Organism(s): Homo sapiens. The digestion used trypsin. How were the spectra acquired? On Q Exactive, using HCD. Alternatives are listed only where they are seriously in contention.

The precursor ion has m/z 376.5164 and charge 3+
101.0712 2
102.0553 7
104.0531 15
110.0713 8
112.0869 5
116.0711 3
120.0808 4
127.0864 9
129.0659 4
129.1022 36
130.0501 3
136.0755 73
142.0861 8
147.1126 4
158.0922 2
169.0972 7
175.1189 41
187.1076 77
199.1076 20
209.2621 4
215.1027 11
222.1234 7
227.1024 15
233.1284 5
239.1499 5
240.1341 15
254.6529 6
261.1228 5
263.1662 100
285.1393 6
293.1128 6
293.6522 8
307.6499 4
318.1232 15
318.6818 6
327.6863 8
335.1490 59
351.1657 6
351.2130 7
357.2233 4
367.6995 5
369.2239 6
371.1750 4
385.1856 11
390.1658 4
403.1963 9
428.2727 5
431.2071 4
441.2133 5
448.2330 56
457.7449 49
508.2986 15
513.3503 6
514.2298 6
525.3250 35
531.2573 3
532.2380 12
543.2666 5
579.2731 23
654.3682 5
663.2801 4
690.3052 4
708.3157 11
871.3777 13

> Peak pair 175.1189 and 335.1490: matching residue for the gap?
The spacing comes out at 160.0301. That corresponds to cysteine (C) with carbamidomethylation, residue mass 160.0306.

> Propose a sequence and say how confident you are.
{"QKYEMLC[+57.0215]R": 0.99}

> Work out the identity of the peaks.
101.07: a1, 102.06: imm E, 104.05: imm M, 112.09: imm R-NH3, 120.08: b2-H2O^2, 136.08: imm Y, 158.09: y1-NH3, 175.12: y1, 239.15: b2-H2O, 240.13: b2-NH3, 318.12: y2-NH3, 335.15: y2, 403.20: b3-NH3, 431.21: y3-NH3, 448.23: y3, 531.26: b4-H2O, 532.24: b4-NH3, 579.27: y4, 663.28: b5-NH3, 690.31: y5-H2O, 708.32: y5, 871.38: y6

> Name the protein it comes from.
Prolyl 4-hydroxylase subunit alpha-1 (P4HA1, P13674), residues 287 to 294.

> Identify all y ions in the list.
y1, y2, y3, y4, y5 and y6.

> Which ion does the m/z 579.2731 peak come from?
m/z 579.2731 is due to y4, that is, the last 4 residues (MLCR), charge 1+.

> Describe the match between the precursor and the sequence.
Theory gives m/z 376.5161; the error is then +0.9 ppm.